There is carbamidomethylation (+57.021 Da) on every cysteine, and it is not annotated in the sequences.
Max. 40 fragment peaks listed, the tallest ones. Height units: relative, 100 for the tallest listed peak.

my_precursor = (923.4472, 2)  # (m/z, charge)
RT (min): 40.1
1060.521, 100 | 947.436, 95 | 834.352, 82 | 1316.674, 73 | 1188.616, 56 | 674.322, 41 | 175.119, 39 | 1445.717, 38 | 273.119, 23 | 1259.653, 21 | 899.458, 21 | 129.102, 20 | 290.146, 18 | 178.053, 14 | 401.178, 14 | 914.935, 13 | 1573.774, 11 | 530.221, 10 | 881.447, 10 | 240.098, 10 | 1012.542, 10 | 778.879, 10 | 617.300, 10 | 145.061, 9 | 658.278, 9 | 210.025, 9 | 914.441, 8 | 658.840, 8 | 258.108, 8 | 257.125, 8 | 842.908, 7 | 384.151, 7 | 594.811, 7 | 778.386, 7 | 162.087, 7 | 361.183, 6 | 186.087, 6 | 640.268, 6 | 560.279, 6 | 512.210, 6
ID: SGQQEGAKLLCGGGAAADR
Probability: 99%
Precursor error: -0.0 ppm
Backbone bonds with an ion: 15 of 18
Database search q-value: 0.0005
From protein: Aldehyde dehydrogenase, mitochondrial (Aldh2, P47738)
Organism: Mus musculus
Precursor neutral mass: 1844.880 Da
Fragment assignments:
  145.061 b2
  175.119 y1
  186.087 int GQ
  240.098 int QE-H2O
  257.125 int QQ
  258.108 int QE
  273.119 b3
  290.146 y2
  361.183 y3
  384.151 b4-NH3
  401.178 b4
  512.210 b5-H2O
  530.221 b5
  560.279 y6
  594.811 y12++
  617.300 y7
  640.268 b7-H2O
  658.278 b7
  658.840 y14++
  674.322 y8
  778.386 y16-H2O++
  778.879 b17++
  834.352 y9
  842.908 y17-NH3++
  881.447 b9-H2O
  899.458 b9
  914.441 precursor-H2O++
  914.935 precursor-NH3++
  947.436 y10
  1012.542 b10
  1060.521 y11
  1188.616 y12
  1259.653 y13
  1316.674 y14
  1445.717 y15
  1573.774 y16

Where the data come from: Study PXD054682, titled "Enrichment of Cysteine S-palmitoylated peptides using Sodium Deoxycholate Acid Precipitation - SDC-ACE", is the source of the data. The study covers Acyrthosiphon pisum and Mus musculus. Protease for the digest: trypsin. Fragmentation was done with HCD.